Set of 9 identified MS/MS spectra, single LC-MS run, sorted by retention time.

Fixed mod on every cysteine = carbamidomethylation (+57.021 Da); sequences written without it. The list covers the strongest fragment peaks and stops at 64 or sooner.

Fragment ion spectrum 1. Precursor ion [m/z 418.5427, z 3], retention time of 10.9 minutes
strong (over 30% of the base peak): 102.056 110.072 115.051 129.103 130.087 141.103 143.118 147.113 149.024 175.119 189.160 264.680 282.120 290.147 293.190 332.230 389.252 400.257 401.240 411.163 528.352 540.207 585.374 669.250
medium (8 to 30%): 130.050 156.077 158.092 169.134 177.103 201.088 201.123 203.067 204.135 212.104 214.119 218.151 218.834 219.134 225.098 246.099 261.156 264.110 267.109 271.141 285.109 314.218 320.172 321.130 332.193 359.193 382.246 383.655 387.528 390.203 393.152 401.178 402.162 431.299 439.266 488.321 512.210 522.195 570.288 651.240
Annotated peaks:
m/z 147.113: y_1 +K
m/z 389.252: y_2 +K(gg)
m/z 488.321: y_3 +V
m/z 585.374: y_4 +P
m/z 293.190: y_4++
m/z 282.120: b_3 +GSH
m/z 411.163: b_4 +E
m/z 540.207: b_5 +E
m/z 669.250: b_6 +E
m/z 383.655: b_7++ +P
m/z 129.103: y_1-H2O
m/z 130.087: y_1-NH3
m/z 264.110: b_3-H2O
m/z 393.152: b_4-H2O
m/z 522.195: b_5-H2O
m/z 651.240: b_6-H2O
m/z 512.210: a_5
m/z 439.266: int(PVK(gg))
m/z 102.056: E immonium
m/z 110.072: H immonium
Candidates:
1. GSHEEEPVK(gg)K | confident
PTMs: a diglycine remnant of ubiquitin on K9
Monoisotopic mass: 1252.6048 Da
Protein: SWI/SNF-related matrix-associated actin-dependent regulator of chromatin subfamily E member 1-related (HMG20B, Q9P0W2)
Protein positions: 44-53
Precursor neutral mass: 1252.606 Da
Residues whose order the peaks leave open: G1-H3

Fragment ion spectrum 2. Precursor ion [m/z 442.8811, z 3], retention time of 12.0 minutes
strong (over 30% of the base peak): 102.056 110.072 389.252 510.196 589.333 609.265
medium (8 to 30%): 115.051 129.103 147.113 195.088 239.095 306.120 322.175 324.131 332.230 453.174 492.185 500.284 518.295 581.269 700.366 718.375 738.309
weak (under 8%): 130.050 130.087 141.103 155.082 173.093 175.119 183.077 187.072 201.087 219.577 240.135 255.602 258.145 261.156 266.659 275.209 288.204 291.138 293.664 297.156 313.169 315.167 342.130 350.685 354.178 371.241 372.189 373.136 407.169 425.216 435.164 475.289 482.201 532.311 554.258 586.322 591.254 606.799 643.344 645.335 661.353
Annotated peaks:
m/z 147.113: y_1 +K
m/z 389.252: y_2 +K(gg)
m/z 518.295: y_3 +E
m/z 589.333: y_4 +A
m/z 718.375: y_5 +E
m/z 195.088: b_2 +HG
m/z 324.131: b_3 +E
m/z 453.174: b_4 +E
m/z 510.196: b_5 +G
m/z 255.602: b_5++
m/z 609.265: b_6 +V
m/z 738.309: b_7 +E
m/z 129.103: y_1-H2O
m/z 130.087: y_1-NH3
m/z 371.241: y_2-H2O
m/z 500.284: y_3-H2O
m/z 700.366: y_5-H2O
m/z 350.685: y_5-H2O++
m/z 306.120: b_3-H2O
m/z 435.164: b_4-H2O
m/z 492.185: b_5-H2O
m/z 591.254: b_6-H2O
m/z 482.201: a_5
m/z 581.269: a_6
m/z 173.093: int(EA-CO)
m/z 183.077: int(EA-H2O)
m/z 187.072: int(GE)
m/z 201.087: int(EA)
m/z 354.178: int(EK(gg)-H2O)
m/z 372.189: int(EK(gg))
m/z 373.136: int(GEEG)
m/z 102.056: E immonium
m/z 110.072: H immonium
Candidates:
1. HGEEGVEAEK(gg)K | confident
PTMs: a diglycine remnant of ubiquitin on K10
Monoisotopic mass: 1325.6212 Da
Protein: Damage-control phosphatase ARMT1 (ARMT1, Q9H993)
Protein positions: 47-57
Precursor neutral mass: 1325.621 Da
Residues whose order the peaks leave open: H1-G2

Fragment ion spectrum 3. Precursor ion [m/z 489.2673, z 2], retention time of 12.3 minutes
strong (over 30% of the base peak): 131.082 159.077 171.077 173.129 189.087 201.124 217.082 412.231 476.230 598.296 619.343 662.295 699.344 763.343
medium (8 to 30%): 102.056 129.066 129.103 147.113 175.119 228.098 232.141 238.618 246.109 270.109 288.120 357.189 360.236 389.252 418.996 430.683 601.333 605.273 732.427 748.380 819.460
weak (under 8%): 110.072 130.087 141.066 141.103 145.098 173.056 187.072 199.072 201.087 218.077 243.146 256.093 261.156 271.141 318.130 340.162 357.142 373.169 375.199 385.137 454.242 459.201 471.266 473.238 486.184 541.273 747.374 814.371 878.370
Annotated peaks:
m/z 147.113: y_1 +K
m/z 389.252: y_2 +K(gg)
m/z 619.343: y_4 +ET
m/z 732.427: y_5 +L
m/z 819.460: y_6 +S
m/z 159.077: b_2 +SA
m/z 246.109: b_3 +S
m/z 129.103: y_1-H2O
m/z 130.087: y_1-NH3
m/z 601.333: y_4-H2O
m/z 141.066: b_2-H2O
m/z 228.098: b_3-H2O
m/z 131.082: a_2
m/z 473.238: int(ETK(gg))
m/z 102.056: E immonium
Candidates:
1. SASLETK(gg)K | confident
PTMs: a diglycine remnant of ubiquitin on K7
Monoisotopic mass: 976.5189 Da
Protein: Tight junction protein 1 (TJP1, Q07157)
Protein positions: 1276-1283
Precursor neutral mass: 976.520 Da
Residues whose order the peaks leave open: S1-A2, E5-T6
Probable co-eluting peptide: TDTGEPM(ox)GR/2 at m/z 490.21, with y_1 175.119, b_2 217.082, y_2 232.141, b_3 318.130, y_4 476.230, y_5 605.273, y_6 662.295, y_7 763.343, y_8 878.370

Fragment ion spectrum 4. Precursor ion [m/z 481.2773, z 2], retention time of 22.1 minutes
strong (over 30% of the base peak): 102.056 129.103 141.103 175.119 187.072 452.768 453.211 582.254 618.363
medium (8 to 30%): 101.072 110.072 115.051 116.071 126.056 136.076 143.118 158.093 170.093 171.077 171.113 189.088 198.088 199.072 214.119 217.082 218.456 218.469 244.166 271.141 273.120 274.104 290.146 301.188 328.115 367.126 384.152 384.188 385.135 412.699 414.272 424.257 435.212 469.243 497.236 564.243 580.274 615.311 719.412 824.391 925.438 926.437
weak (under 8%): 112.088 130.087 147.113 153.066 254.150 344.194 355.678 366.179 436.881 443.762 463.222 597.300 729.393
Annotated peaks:
m/z 147.113: y_1 +K
m/z 244.166: y_2 +P
m/z 301.188: y_3 +G
m/z 414.272: y_4 +I
m/z 618.363: y_6 +GF
m/z 719.412: y_7 +T
m/z 344.194: b_2 +K(gg)T
m/z 129.103: y_1-H2O
m/z 130.087: y_1-NH3
m/z 384.188: b_3-NH3
Candidates:
1. K(gg)TGFIGPK | fairly confident
PTMs: a diglycine remnant of ubiquitin on K1
Monoisotopic mass: 960.5393 Da
Protein: Solute carrier family 35 member G1 (SLC35G1, Q2M3R5)
Protein positions: 120-127
Precursor neutral mass: 960.540 Da
Residues whose order the peaks leave open: G3-F4

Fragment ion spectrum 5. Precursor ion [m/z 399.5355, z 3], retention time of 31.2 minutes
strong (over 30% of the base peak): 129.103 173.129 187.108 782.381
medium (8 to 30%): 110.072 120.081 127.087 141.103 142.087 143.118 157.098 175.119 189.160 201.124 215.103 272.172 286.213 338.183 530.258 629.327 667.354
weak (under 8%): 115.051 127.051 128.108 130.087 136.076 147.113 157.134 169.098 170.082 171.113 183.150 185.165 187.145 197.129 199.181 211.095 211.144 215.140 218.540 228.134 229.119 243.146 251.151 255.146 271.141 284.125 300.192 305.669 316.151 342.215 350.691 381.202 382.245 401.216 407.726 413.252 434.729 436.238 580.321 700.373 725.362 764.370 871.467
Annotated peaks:
m/z 175.119: y_1 +R
m/z 338.183: y_2 +Y
m/z 580.321: y_3 +K(gg)
m/z 667.354: y_4 +S
m/z 782.381: y_5 +D
m/z 215.103: b_2 +DV
m/z 764.370: y_5-H2O
m/z 284.125: b_3-H2O
m/z 187.108: a_2
m/z 300.192: int(VSL)
m/z 316.151: int(SLD)
m/z 136.076: Y immonium
Candidates:
1. DVSLDSK(gg)YR | confident
PTMs: a diglycine remnant of ubiquitin on K7
Monoisotopic mass: 1195.5833 Da
Protein: Zinc finger and SCAN domain-containing protein 31 (ZSCAN31, Q96LW9)
Protein positions: 209-217
Precursor neutral mass: 1195.585 Da
Residues whose order the peaks leave open: D1-V2, S3-L4

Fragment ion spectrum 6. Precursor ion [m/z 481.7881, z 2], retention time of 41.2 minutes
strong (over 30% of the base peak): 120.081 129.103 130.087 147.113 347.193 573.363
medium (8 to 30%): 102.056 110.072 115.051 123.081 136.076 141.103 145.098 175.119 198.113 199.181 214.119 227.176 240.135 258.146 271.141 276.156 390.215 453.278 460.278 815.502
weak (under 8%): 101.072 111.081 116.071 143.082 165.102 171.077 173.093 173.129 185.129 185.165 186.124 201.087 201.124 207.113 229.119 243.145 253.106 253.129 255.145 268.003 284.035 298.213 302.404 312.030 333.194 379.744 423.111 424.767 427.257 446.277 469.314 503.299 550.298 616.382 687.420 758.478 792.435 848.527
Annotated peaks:
m/z 147.113: y_1 +K
m/z 276.156: y_2 +E
m/z 347.193: y_3 +A
m/z 460.278: y_4 +L
m/z 573.363: y_5 +L
m/z 815.502: y_6 +K(gg)
m/z 390.215: b_2 +FK(gg)
m/z 503.299: b_3 +L
m/z 616.382: b_4 +L
m/z 687.420: b_5 +A
m/z 129.103: y_1-H2O
m/z 130.087: y_1-NH3
m/z 258.146: y_2-H2O
m/z 173.093: int(AE-CO)
m/z 185.129: int(LA)
m/z 199.181: int(LL-CO)
m/z 201.087: int(AE)
m/z 227.176: int(LL)
m/z 298.213: int(LLA)
m/z 427.257: int(LLAE)
m/z 469.314: int(K(gg)LL)
m/z 102.056: E immonium
m/z 120.081: F immonium
Candidates:
1. FK(gg)LLAEK | confident
PTMs: a diglycine remnant of ubiquitin on K2
Monoisotopic mass: 961.5597 Da
Protein: Ubiquitin conjugation factor E4 B (UBE4B, O95155)
Protein positions: 1204-1210
Precursor neutral mass: 961.562 Da
Residues whose order the peaks leave open: none

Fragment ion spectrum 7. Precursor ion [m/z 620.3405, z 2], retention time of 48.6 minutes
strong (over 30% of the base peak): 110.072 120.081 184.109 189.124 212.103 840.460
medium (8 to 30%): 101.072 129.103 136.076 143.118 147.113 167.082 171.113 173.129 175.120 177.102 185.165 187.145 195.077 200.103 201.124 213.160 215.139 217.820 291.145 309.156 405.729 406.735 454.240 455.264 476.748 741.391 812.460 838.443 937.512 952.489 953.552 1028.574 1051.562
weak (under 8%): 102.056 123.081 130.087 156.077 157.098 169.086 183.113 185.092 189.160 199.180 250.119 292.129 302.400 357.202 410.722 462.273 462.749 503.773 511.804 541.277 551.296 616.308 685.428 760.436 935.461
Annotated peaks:
m/z 189.124: y_2 +LG
m/z 1028.574: y_10
m/z 212.103: b_2 +NP
m/z 309.156: b_3 +P
m/z 952.489: b_9
m/z 476.748: b_9++
m/z 1051.562: b_10 +V
m/z 171.113: y_2-H2O
m/z 195.077: b_2-NH3
m/z 291.145: b_3-H2O
m/z 292.129: b_3-NH3
m/z 935.461: b_9-NH3
m/z 184.109: a_2
m/z 454.240: int(PGGK(gg))
m/z 541.277: int(PGGK(gg)S)
m/z 551.296: int(PPGGK(gg))
Candidates:
1. NPPGGK(gg)SSLVLG | fairly confident
PTMs: a diglycine remnant of ubiquitin on K6
Monoisotopic mass: 1238.6619 Da
Protein: Jupiter microtubule associated homolog 1 (JPT1, Q9UK76)
Protein positions: 143-154
Precursor neutral mass: 1238.666 Da
Residues whose order the peaks leave open: N1-P2, G4-L9, L11-G12

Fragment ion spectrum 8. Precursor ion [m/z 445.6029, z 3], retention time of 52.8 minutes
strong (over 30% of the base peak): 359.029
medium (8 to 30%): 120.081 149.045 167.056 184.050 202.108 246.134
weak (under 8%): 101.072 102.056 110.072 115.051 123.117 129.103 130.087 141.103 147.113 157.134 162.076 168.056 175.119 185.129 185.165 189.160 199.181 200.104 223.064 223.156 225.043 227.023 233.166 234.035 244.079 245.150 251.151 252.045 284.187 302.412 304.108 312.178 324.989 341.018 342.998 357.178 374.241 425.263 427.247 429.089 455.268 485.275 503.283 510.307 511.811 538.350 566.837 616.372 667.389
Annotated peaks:
m/z 175.119: y_1 +R
m/z 312.178: y_2 +H
m/z 425.263: y_3 +I
m/z 538.350: y_4 +L
m/z 667.389: y_5 +E
m/z 455.268: y_6++ +K(gg)
m/z 511.811: y_7++ +L
m/z 185.129: b_2 +LA
m/z 566.837: y_8-H2O++
m/z 157.134: a_2
m/z 101.072: Q immonium
m/z 102.056: E immonium
m/z 110.072: H immonium
Candidates:
1. LAQLK(gg)ELIHR | fairly confident
PTMs: a diglycine remnant of ubiquitin on K5
Monoisotopic mass: 1333.7830 Da
Protein: Queuine tRNA-ribosyltransferase accessory subunit 2 (QTRT2, Q9H974)
Protein positions: 403-412
Precursor neutral mass: 1333.787 Da
Residues whose order the peaks leave open: L1-A2

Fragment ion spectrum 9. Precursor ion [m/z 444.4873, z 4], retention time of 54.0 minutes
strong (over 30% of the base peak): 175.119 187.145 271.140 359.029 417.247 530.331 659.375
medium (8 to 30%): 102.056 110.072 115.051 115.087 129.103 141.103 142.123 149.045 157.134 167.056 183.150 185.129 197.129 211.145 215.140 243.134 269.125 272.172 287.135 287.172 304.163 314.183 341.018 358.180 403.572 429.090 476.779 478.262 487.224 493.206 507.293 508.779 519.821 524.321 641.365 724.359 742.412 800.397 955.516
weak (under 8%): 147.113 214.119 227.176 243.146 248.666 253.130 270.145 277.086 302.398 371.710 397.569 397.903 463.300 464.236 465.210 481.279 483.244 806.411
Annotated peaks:
m/z 175.119: y_1 +R
m/z 272.172: y_2 +P
m/z 955.516: y_7
m/z 478.262: y_7++
m/z 724.359: y_11++
m/z 483.244: y_11+++
m/z 215.140: b_2 +LT
m/z 197.129: b_2-H2O
m/z 187.145: a_2
m/z 102.056: E immonium
m/z 110.072: H immonium
Candidates:
1. LTLPEEHPCLK(gg)APR | fairly confident
PTMs: a diglycine remnant of ubiquitin on K11
Monoisotopic mass: 1773.9196 Da
Protein: Cadherin EGF LAG seven-pass G-type receptor 2 (CELSR2, Q9HCU4)
Protein positions: 129-142
Precursor neutral mass: 1773.920 Da
Residues whose order the peaks leave open: L1-T2, P4-H7, P8-A12

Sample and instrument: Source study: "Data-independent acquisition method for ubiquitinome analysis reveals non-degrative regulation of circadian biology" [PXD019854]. Species: Homo sapiens. Recorded for this sample: strain: U2OS; material: cells; treatment: MG132 (proteasome inhibitor); dose: 10 µM; time: 4 h; medium: DMEM with 10% fetal bovine serum; extract: diGly (K-ε-GG) antibody enrichment; fraction: pool P2. The sample was digested using trypsin. Which instrument and fragmentation? Q Exactive and HCD.